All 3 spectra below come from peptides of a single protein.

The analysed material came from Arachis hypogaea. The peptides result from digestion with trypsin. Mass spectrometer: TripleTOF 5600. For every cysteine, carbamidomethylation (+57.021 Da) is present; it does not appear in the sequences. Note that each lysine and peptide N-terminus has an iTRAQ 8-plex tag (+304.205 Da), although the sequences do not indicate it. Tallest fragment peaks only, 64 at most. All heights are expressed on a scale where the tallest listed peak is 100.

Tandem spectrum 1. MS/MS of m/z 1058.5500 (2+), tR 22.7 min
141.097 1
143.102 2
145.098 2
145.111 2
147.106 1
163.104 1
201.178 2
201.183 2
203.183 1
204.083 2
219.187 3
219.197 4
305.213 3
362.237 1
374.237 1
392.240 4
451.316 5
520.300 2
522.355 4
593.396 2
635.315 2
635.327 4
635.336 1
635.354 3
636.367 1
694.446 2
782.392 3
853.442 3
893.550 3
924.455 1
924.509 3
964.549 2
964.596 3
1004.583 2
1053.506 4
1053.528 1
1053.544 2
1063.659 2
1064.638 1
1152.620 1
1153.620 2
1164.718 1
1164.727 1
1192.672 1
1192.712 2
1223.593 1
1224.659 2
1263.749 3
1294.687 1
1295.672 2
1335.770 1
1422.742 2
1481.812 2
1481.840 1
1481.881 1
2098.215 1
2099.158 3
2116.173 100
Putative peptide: SQDFAAEVAAQTAAK
Posterior probability: 0.99
Fragment matches:
141.097 1 ?
143.102 2 ?
145.098 2 ?
145.111 2 ?
147.106 1 ?
163.104 1 ?
201.178 2 ?
201.183 2 ?
203.183 1 ?
204.083 2 ?
219.187 3 ?
219.197 4 ?
305.213 3 intact tag
362.237 1 ?
374.237 1 ?
392.240 4 b1
451.316 5 y1
520.300 2 b2
522.355 4 y2
593.396 2 y3
635.315 2 ?
635.327 4 b3
635.336 1 ?
635.354 3 ?
636.367 1 ?
694.446 2 y4
782.392 3 b4
853.442 3 b5
893.550 3 y6
924.455 1 b6
924.509 3 ?
964.549 2 ?
964.596 3 ?
1004.583 2 ?
1053.506 4 b7
1053.528 1 ?
1053.544 2 ?
1063.659 2 y8
1064.638 1 ?
1152.620 1 ?
1153.620 2 ?
1164.718 1 ?
1164.727 1 ?
1192.672 1 y9
1192.712 2 ?
1223.593 1 ?
1224.659 2 ?
1263.749 3 ?
1294.687 1 ?
1295.672 2 ?
1335.770 1 ?
1422.742 2 b11
1481.812 2 ?
1481.840 1 y12
1481.881 1 ?
2098.215 1 ?
2099.158 3 ?
2116.173 100 ?

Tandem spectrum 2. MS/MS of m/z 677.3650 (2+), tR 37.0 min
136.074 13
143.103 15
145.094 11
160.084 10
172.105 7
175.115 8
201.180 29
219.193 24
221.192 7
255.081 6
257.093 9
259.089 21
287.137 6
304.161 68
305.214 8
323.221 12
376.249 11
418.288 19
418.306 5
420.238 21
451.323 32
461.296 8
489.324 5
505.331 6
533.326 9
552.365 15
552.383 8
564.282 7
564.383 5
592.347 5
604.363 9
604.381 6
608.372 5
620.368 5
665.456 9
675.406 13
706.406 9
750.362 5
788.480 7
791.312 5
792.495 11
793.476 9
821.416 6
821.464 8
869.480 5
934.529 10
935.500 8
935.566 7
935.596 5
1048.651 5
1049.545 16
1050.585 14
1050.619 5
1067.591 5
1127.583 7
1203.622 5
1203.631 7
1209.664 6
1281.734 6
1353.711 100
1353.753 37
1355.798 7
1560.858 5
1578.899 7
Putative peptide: DIAAFLDER
Posterior probability: 0.99
Fragment matches:
136.074 13 ?
143.103 15 ?
145.094 11 ?
160.084 10 ?
172.105 7 ?
175.115 8 ?
201.180 29 ?
219.193 24 ?
221.192 7 ?
255.081 6 ?
257.093 9 ?
259.089 21 ?
287.137 6 y2-17
304.161 68 y2
305.214 8 intact tag
323.221 12 ?
376.249 11 ?
418.288 19 ?
418.306 5 ?
420.238 21 b1
451.323 32 ?
461.296 8 ?
489.324 5 ?
505.331 6 a2
533.326 9 b2
552.365 15 ?
552.383 8 ?
564.282 7 ?
564.383 5 ?
592.347 5 ?
604.363 9 b3
604.381 6 ?
608.372 5 ?
620.368 5 ?
665.456 9 ?
675.406 13 b4
706.406 9 ?
750.362 5 ?
788.480 7 ?
791.312 5 ?
792.495 11 ?
793.476 9 ?
821.416 6 y7
821.464 8 ?
869.480 5 ?
934.529 10 ?
935.500 8 ?
935.566 7 b6
935.596 5 ?
1048.651 5 ?
1049.545 16 ?
1050.585 14 b7
1050.619 5 ?
1067.591 5 ?
1127.583 7 ?
1203.622 5 ?
1203.631 7 ?
1209.664 6 ?
1281.734 6 ?
1353.711 100 ?
1353.753 37 ?
1355.798 7 ?
1560.858 5 ?
1578.899 7 ?

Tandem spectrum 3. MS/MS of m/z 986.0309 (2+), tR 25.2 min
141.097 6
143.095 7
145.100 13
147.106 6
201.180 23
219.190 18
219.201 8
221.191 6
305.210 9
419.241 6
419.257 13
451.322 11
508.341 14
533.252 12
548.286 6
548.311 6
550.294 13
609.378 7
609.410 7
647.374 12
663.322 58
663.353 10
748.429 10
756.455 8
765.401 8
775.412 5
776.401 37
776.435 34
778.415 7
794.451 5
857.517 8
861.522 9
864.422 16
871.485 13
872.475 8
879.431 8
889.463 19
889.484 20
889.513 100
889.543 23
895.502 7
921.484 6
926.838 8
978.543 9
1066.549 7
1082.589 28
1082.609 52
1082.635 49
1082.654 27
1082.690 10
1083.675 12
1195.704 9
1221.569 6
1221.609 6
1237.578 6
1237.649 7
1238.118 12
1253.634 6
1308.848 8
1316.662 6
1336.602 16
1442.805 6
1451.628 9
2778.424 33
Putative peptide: NEDLIPGATFTGK
Posterior probability: 0.99
Fragment matches:
141.097 6 ?
143.095 7 ?
145.100 13 ?
147.106 6 ?
201.180 23 ?
219.190 18 ?
219.201 8 ?
221.191 6 ?
305.210 9 intact tag
419.241 6 ?
419.257 13 b1
451.322 11 y1
508.341 14 y2
533.252 12 ?
548.286 6 ?
548.311 6 ?
550.294 13 ?
609.378 7 y3
609.410 7 ?
647.374 12 ?
663.322 58 b3
663.353 10 ?
748.429 10 ?
756.455 8 y4
765.401 8 ?
775.412 5 ?
776.401 37 b4
776.435 34 ?
778.415 7 ?
794.451 5 ?
857.517 8 y5
861.522 9 ?
864.422 16 ?
871.485 13 b5-18
872.475 8 b5-17
879.431 8 ?
889.463 19 ?
889.484 20 b5
889.513 100 ?
889.543 23 ?
895.502 7 ?
921.484 6 ?
926.838 8 ?
978.543 9 ?
1066.549 7 ?
1082.589 28 ?
1082.609 52 y8
1082.635 49 ?
1082.654 27 ?
1082.690 10 ?
1083.675 12 ?
1195.704 9 y9
1221.569 6 ?
1221.609 6 ?
1237.578 6 ?
1237.649 7 ?
1238.118 12 ?
1253.634 6 ?
1308.848 8 ?
1316.662 6 ?
1336.602 16 ?
1442.805 6 ?
1451.628 9 ?
2778.424 33 ?

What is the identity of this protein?
Elongation factor Ts, mitochondrial (EFTS, A0A444YZQ9).

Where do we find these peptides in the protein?
NEDLIPGATFTGK (139-151), DIAAFLDER (361-369), SQDFAAEVAAQTAAK (954-968).

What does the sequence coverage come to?
The peptides include 37 of the 1201 residues of the protein (3%).